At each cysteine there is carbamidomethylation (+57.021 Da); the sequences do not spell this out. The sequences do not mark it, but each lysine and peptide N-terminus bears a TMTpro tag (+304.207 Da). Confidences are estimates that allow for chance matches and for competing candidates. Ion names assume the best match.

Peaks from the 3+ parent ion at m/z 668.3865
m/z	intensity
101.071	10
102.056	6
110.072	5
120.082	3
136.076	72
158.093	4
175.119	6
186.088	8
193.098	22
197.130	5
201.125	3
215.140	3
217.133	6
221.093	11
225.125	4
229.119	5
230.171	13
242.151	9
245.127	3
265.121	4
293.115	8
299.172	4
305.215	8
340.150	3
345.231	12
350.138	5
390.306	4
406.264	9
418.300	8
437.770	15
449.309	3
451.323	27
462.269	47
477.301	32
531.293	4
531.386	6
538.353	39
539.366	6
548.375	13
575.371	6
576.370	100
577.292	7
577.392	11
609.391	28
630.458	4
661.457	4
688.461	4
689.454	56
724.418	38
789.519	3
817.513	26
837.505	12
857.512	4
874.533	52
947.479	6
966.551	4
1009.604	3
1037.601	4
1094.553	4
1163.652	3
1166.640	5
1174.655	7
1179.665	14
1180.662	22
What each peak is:
451.32,y_1
538.35,y_2
609.39,y_3
724.42,y_4
837.51,y_5
966.55,y_6
406.26,b_1
477.30,b_2
576.37,b_3
689.45,b_4
817.51,b_5
874.53,b_6
1037.60,b_7
1166.64,b_8
857.51,b_6-NH3
449.31,a_2
548.38,a_3
661.46,a_4
789.52,a_5
1009.60,a_7
158.09,internal-QG-CO
186.09,internal-QG
193.10,internal-GY-CO
201.13,internal-ID-CO
221.09,internal-GY
229.12,internal-ID
242.15,internal-LQ
265.12,internal-YE-CO
293.12,internal-YE
299.17,internal-LQG
350.14,internal-GYE
101.07,immonium Q
102.06,immonium E
136.08,immonium Y
305.22,intact tag
Possible sequences:
* TAVLQGYEIDASK	99%
Monoisotopic mass: 2002.1232 Da | Share of listed intensity explained: 72% | Bonds covered: 12 of 12 | Protein's organism: Mus musculus | Neutral mass: 2002.138 Da

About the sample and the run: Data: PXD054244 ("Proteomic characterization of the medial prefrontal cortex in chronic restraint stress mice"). Source organism: Mus musculus. Conditions of this sample: material: medial prefrontal cortex. Proteins were proteolysed with trypsin. MS instrument: Orbitrap Fusion Lumos.